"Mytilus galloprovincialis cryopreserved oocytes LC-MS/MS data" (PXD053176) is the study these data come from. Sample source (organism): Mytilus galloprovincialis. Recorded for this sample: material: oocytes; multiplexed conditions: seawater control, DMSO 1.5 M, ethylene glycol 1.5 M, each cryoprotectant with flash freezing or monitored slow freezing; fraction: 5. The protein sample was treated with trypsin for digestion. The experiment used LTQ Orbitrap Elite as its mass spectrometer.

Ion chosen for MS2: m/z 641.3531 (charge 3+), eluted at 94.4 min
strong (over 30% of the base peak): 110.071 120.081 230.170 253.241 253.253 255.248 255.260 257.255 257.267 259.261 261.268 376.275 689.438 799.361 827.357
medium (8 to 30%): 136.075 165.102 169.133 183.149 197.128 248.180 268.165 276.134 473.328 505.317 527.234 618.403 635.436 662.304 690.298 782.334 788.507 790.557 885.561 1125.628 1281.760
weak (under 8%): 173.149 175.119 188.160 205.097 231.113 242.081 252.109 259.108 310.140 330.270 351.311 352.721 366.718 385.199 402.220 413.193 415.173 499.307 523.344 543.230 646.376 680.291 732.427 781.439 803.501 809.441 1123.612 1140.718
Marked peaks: 110.071: H immonium, 120.081: F immonium, 136.075: Y immonium, 205.097: b2, 230.170: cleaved tag, 268.165: int. PVA, 276.134: b3, 376.275: y1, 385.199: a4, 413.193: b4, 415.173: int. HNY, 505.317: y2, 527.234: b5, 618.403: y3, 662.304: a6, 689.438: y4, 690.298: b6, 788.507: y5, 799.361: a7, 827.357: b7, 885.561: y6
Top hit: FGAHNYHPLPVALEK(tmt) (firm, 99%)
Modified residues: a TMT 6/10/11-plex tag on K15
Chemical formula: C88[13C]4H137N22[15N]O22
Error: -2.0 ppm
Cleavages seen: 12 of 14
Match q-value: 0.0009
Order not shown by the fragments: F1-G2, P8-L9